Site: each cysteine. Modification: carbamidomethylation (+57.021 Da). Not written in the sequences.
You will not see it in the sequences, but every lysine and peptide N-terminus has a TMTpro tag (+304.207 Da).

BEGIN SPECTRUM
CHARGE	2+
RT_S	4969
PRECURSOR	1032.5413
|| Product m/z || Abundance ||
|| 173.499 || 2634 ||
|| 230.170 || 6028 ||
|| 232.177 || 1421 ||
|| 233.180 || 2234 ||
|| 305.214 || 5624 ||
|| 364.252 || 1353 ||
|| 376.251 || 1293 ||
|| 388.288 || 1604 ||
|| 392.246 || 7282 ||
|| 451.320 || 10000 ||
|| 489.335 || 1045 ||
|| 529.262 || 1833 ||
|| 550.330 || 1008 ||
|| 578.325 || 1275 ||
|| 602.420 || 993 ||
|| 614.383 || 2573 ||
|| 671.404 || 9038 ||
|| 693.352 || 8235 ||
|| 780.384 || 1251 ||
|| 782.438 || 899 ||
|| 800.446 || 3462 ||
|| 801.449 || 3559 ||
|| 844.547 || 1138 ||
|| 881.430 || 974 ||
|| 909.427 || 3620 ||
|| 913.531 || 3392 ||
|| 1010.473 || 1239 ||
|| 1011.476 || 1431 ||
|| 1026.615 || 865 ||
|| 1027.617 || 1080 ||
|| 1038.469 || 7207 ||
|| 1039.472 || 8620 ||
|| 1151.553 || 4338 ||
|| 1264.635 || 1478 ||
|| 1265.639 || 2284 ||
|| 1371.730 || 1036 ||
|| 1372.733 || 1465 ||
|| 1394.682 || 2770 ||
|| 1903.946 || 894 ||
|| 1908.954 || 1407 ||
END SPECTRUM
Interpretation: SWDSEEILEGYK, probability 0.99
Mods: only the fixed ones
Theoretical neutral mass: 2063.0708 Da
Bond coverage: 11 of 11
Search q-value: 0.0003
Measured neutral mass: 2063.068 Da
Peak annotations: y1 451.320 | y2 614.383 | y3 671.404 | y4 800.446 | y5 913.531 | y6 1026.615 | y9 1371.730 | b1 392.246 | b2 578.325 | b3 693.352 | b4 780.384 | b5 909.427 | b6 1038.469 | b7 1151.553 | b8 1264.635 | y4-H2O 782.438 | a1 364.252 | a2 550.330 | a5 881.430 | a6 1010.473 | intact tag 305.214 | y4 isotope 801.449 | a6 isotope 1011.476 | y6 isotope 1027.617 | b6 isotope 1039.472 | b8 isotope 1265.639 | y9 isotope 1372.733

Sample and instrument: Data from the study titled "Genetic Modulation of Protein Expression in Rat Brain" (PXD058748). Sample origin: Rattus norvegicus. Experimental condition: material: whole brain. The enzyme used for digestion was trypsin. The instrument in this experiment was Orbitrap Fusion; ions were fragmented by HCD.